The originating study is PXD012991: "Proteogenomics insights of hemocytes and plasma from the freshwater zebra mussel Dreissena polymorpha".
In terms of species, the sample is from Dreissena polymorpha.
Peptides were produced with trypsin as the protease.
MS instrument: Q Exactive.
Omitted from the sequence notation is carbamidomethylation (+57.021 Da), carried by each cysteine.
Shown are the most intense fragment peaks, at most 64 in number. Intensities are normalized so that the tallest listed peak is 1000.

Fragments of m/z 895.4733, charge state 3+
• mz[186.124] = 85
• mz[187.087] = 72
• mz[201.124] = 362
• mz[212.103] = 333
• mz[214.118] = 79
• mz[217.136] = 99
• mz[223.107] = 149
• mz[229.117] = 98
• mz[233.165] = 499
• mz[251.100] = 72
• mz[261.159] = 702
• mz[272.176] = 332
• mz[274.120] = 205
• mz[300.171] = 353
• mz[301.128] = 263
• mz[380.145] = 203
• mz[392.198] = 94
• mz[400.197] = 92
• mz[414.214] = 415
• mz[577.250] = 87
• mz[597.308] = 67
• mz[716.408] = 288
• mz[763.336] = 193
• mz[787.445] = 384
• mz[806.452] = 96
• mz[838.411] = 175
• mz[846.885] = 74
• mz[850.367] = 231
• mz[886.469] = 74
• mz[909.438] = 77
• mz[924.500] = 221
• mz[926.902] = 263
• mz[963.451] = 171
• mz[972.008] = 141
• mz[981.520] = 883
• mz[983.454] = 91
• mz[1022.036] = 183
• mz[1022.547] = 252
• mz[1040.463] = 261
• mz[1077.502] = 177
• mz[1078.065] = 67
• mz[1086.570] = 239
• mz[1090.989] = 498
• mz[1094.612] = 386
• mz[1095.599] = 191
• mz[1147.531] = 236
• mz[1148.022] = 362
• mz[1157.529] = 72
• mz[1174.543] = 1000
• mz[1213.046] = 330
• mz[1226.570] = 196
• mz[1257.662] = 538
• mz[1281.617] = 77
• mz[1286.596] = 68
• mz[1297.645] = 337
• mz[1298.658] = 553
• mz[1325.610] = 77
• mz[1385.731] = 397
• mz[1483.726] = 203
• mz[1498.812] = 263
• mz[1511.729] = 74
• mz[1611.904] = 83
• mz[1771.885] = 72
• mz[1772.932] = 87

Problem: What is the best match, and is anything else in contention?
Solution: IWNVETGLCLLQYLGHAGSVNAIR (confidence 99%)

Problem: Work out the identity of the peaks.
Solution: {"272.18": "a2", "300.17": "b2", "400.20": "internal-WNV", "414.21": "b3", "716.41": "y7", "787.45": "y8", "806.45": "y15^2", "886.47": "y16^2", "924.50": "y9", "981.52": "y10", "1022.04": "y19^2", "1022.55": "y19^2+i", "1078.07": "y20-NH3^2", "1086.57": "y20^2", "1094.61": "y11", "1257.66": "y12", "1385.73": "y13", "1498.81": "y14", "1611.90": "y15"}

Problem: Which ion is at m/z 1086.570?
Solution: Peak m/z 1086.570 -> y20^2: the last 20 residues (ETGLCLLQYLGHAGSVNAIR), charge 2+.

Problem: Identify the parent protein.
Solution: WD repeat-containing protein 37 (DPMN_075573, A0A9D4BLM7), residues 171 to 194.